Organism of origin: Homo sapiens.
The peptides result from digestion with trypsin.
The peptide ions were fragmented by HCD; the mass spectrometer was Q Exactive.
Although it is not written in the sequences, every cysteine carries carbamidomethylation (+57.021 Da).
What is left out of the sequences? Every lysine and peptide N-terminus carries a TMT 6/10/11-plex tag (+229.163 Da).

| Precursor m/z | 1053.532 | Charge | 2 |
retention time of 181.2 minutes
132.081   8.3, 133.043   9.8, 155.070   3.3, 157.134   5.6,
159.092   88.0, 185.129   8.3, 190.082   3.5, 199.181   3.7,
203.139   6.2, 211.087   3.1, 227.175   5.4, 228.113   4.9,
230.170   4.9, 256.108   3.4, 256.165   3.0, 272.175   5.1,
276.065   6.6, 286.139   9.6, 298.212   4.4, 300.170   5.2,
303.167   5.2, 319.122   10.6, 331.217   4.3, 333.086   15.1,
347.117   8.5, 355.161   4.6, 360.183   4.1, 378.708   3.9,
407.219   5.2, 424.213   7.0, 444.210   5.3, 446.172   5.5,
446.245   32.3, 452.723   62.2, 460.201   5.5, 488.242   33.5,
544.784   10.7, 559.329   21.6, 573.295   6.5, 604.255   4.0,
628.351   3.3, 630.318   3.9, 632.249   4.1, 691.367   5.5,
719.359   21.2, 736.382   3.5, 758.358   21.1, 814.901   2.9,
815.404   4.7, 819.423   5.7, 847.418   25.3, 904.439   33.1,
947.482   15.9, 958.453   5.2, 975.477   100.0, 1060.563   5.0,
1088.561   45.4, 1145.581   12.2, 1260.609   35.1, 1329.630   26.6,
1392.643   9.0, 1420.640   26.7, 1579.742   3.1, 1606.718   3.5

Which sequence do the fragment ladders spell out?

The precursor is at m/z 1053.532, its charge is 2+, and its neutral mass is 2105.049 Da.

b ladder, read from the N-terminal end, beginning with a proton (1.007):
b1 331.217: +330.210 = T with the terminal +229.16
b2 446.245: +115.028 = D
b3 559.329: +113.084 = L/I
b4 719.359: +160.030 = C(+57.02)
b5 847.418: +128.059 = Q
b6 904.439: +57.021 = G
b7 975.477: +71.038 = A
b8 1088.561: +113.084 = L/I
b9 1145.581: +57.020 = G
b10 1260.609: +115.028 = D
b11 1420.640: +160.031 = C(+57.02)
b12 1606.718: +186.078 = W
Last b ion to MH+ minus water: 481.33 = unidentified residues

Result: TDLCQGALGDCW[481.33 Da], incomplete where a mass is shown. Leu and Ile weigh the same, so both are written L.

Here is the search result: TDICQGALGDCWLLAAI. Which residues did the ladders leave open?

481.33 Da is LLAAI, whose residues add up to 481.326.
The peptide's calculated mass is 2105.049 Da.

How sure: very strong, 99%
Identified fragments: 133.043 imm C(cam), 159.092 imm W, 185.129 y2-H2O, 199.181 internal LL-CO, 203.139 y2, 227.175 internal LL, 230.170 tag ion, 256.165 y3-H2O, 272.175 internal WL-CO, 276.065 internal DC, 286.139 internal LGD, 298.212 internal LLA, 300.170 internal WL, 319.122 internal CW-CO, 331.217 b1, 333.086 internal GDC, 347.117 internal CW, 446.172 internal LGDC, 446.245 b2, 460.201 internal CWL, 559.329 b3, 691.367 a4, 719.359 b4, 819.423 a5, 847.418 b5, 904.439 b6, 947.482 a7, 958.453 b7-NH3, 975.477 b7, 1060.563 a8, 1088.561 b8, 1145.581 b9, 1260.609 b10, 1392.643 a11, 1420.640 b11, 1606.718 b12